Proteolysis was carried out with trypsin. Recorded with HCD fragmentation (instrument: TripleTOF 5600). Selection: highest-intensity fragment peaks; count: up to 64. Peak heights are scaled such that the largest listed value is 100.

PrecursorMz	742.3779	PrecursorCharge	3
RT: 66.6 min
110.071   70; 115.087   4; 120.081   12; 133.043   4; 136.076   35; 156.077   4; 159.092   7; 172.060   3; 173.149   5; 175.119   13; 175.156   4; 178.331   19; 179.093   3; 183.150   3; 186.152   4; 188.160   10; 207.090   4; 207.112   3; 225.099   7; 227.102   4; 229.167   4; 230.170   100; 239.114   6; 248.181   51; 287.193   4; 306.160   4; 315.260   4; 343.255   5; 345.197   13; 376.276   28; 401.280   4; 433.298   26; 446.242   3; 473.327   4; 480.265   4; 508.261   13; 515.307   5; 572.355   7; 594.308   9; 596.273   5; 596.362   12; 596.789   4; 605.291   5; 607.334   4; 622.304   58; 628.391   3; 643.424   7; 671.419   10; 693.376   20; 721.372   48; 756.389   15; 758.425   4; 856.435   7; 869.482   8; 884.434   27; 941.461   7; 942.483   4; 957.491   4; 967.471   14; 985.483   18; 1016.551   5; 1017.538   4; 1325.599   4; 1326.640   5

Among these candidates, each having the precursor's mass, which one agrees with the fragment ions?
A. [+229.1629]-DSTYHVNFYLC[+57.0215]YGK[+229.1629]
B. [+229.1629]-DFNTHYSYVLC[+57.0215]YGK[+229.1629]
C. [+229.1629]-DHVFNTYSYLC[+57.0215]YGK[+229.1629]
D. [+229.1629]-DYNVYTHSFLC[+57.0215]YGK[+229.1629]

(D)

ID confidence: high
Explained peaks: 110.071 imm. H | 120.081 imm. F | 133.043 imm. C(cam) | 136.076 imm. Y | 207.090 internal-HS-H2O | 225.099 internal-HS | 230.170 whole tag | 239.114 internal-TH | 345.197 b1+ | 376.276 y1+ | 433.298 y2+ | 480.265 a2+ | 508.261 b2+ | 594.308 a3+ | 596.362 y3+ | 605.291 b8++ | 622.304 b3+ | 693.376 a4+ | 721.372 b4+ | 756.389 y4+ | 869.482 y5+ | 884.434 b5+ | 957.491 a6+ | 967.471 b6-H2O+ | 985.483 b6+ | 1016.551 y6+